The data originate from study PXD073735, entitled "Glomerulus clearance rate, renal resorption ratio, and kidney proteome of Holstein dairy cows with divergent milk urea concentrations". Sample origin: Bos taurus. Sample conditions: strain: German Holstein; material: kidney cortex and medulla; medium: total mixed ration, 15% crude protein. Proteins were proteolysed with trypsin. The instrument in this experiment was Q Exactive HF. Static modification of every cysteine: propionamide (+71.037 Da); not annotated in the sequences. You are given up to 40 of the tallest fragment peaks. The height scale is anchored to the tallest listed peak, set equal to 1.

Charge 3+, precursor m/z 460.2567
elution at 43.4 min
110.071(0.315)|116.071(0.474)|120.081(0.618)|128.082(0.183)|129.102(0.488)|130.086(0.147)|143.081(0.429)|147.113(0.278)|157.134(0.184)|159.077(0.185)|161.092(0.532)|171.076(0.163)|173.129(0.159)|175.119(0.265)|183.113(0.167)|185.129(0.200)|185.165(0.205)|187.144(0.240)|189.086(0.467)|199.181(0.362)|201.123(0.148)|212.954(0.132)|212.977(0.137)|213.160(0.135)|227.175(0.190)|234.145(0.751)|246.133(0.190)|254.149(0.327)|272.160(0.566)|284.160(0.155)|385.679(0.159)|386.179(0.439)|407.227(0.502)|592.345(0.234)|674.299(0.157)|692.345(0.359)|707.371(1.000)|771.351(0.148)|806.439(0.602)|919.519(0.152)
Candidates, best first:
1. STLSALVN[+0.9840]GKPYK | 99%
Formula: C62H103N15O20 | Calculated mass: 1377.7504 Da | Share of listed intensity explained: 45% | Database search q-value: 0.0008 | Taxon: Bos taurus | Measured neutral mass: 1377.748 Da | Stretches of unproven order: S1-T2, L3-A5, G9-K10, P11-Y12
Interpreted peaks: y1 +K (147.113); y3 +PY (407.227); y5 +GK (592.345); y6 +N[+0.9840] (707.371); y7 +V (806.439); y8 +L (919.519); b2 +ST (189.086); y1-18 (129.102); y1-17 (130.086); b2-18 (171.076); b3-18 (284.160); a2 (161.092); LSA-18 internal (254.149); LSA internal (272.160)